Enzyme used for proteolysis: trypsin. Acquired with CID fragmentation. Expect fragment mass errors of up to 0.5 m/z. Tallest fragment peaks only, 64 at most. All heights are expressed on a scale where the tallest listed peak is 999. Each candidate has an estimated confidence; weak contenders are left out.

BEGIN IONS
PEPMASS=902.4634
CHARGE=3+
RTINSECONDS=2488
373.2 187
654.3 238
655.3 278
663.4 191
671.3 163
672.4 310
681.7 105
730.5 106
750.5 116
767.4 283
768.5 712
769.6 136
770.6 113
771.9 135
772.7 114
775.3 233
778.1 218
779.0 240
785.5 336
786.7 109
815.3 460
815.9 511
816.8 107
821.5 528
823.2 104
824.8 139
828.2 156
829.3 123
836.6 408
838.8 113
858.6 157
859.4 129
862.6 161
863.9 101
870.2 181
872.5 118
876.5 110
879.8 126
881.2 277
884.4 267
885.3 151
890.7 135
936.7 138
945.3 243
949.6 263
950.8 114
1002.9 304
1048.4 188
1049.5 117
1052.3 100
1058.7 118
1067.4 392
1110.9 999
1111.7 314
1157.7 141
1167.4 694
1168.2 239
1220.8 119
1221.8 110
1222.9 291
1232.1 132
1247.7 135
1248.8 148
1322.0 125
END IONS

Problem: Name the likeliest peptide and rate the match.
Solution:
1. MIQLSEDQIVKVTGDVSSPKGFQAK, 99%

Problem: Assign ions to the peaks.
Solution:
1110.9  y21++
1167.4  y22++
821.5  y23+++
1067.4  y20++
1002.9  y19++
881.2  y17++
945.3  b8
775.3  y7
1048.4  y10
373.2  b3
862.6  y8
1157.7  b10
771.9  b14++
1049.5  y10 isotope

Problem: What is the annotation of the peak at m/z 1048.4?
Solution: m/z 1048.4 is due to y10, that is, the last 10 residues (VSSPKGFQAK), charge 1+.

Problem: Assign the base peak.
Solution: That's y21++ at m/z 1110.9, in other words the last 21 residues (SEDQIVKVTGDVSSPKGFQAK), charge 2+.

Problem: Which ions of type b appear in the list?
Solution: b3, b8, b10 and b14.

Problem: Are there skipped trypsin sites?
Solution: 2 skipped, after K11 and K20.